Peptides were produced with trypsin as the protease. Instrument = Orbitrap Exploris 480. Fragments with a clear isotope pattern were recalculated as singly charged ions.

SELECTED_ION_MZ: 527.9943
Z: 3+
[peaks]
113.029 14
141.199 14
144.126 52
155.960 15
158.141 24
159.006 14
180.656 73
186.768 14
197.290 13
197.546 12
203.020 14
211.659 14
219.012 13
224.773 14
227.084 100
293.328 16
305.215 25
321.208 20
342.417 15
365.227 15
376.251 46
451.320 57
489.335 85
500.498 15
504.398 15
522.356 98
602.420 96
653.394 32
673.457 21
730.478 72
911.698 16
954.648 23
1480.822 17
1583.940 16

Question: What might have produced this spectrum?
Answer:
* [+304.2071]-ALLAGAQMAK[+304.2071], 99%

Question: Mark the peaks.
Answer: {"522.356": "y2", "602.420": "b3", "489.335": "b2", "730.478": "b5", "451.320": "y1", "376.251": "b1", "653.394": "y3", "305.215": "intact tag", "673.457": "b4"}

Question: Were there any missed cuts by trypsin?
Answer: No.

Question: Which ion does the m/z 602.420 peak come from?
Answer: It is b3 at m/z 602.420: the first 3 residues (ALL), charge 1+.

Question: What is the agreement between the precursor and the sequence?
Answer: The calculated m/z equals 527.9929; accordingly, the error equals +2.6 ppm.

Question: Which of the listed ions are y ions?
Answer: y1, y2 and y3.